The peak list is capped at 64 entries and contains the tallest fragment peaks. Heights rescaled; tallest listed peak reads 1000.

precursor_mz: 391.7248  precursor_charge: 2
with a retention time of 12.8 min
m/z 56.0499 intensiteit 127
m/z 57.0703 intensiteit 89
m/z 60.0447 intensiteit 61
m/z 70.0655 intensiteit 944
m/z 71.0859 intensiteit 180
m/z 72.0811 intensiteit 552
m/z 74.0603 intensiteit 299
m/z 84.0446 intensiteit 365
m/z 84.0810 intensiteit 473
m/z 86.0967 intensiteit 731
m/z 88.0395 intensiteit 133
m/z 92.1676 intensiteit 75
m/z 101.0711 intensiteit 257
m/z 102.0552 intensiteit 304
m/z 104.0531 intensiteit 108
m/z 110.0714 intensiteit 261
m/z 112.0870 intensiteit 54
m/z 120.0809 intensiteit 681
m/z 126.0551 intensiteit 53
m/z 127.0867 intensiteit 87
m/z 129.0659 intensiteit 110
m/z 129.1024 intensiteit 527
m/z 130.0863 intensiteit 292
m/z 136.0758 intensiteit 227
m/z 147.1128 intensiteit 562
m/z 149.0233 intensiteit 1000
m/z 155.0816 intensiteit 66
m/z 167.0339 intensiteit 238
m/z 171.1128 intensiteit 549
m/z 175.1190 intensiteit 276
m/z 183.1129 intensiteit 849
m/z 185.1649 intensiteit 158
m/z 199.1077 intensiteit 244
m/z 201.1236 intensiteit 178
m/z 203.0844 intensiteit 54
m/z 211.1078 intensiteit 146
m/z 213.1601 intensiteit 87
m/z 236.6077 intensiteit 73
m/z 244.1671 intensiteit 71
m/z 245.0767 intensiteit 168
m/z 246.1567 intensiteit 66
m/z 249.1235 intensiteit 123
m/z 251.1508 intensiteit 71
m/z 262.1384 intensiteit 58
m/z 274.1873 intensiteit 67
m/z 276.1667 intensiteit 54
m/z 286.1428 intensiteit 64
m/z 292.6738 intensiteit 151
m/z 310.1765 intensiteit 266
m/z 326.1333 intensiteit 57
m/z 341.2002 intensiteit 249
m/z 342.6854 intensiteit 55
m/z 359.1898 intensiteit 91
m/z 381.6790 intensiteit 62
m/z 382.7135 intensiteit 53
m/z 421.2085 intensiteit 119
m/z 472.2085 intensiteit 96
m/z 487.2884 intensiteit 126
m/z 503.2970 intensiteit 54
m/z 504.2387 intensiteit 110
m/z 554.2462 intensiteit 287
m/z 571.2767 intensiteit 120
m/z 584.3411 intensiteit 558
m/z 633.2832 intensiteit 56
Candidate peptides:
1) TPPPGSVK: likely, 65%
Interpreted peaks:
70.07,imm(P)
147.11,y1
584.34,y6
72.08,imm(V)
171.11,a2
129.10,y1-H2O
84.08,imm(K-NH3)
74.06,a1
130.09,y1-NH3
341.20,y7 2+
199.11,b2
292.67,y6 2+
487.29,y5
60.04,imm(S)

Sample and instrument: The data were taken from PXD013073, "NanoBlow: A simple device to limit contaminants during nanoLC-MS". The sample comes from Mus musculus. Sample conditions: material: brain tryptic digest; dose: 100 ng peptide injected. Proteins were proteolysed with trypsin. Measured on Q Exactive (HCD).